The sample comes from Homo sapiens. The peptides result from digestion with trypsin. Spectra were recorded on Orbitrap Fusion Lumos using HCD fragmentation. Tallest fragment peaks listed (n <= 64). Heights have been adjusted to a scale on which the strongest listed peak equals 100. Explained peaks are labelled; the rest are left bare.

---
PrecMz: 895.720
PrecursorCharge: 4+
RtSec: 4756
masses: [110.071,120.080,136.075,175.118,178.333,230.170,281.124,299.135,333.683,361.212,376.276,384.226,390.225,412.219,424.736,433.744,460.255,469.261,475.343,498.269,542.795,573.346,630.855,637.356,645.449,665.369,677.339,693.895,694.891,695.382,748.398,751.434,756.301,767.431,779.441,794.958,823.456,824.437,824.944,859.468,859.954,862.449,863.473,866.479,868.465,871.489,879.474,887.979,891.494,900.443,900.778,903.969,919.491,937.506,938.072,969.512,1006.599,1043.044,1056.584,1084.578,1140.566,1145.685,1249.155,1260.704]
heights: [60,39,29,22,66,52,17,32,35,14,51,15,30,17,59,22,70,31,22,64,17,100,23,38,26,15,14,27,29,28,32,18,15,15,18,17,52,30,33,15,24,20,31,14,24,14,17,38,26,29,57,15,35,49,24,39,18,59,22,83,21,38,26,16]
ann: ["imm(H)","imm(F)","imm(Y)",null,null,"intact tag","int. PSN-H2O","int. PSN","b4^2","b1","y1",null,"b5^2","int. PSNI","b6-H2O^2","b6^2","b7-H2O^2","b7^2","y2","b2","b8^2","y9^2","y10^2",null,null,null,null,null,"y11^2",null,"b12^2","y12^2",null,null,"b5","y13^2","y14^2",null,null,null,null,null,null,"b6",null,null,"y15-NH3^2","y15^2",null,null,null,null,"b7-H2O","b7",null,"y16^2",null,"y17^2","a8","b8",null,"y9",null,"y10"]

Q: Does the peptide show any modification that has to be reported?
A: Yes, a TMT 6/10/11-plex tag on the N-terminus, deamidation on N20 and a TMT 6/10/11-plex tag on K29.

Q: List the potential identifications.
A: (tmt)-MHPALSAFPSNIFYEGSLQN(deam)GVTAADRVK(tmt) - 99%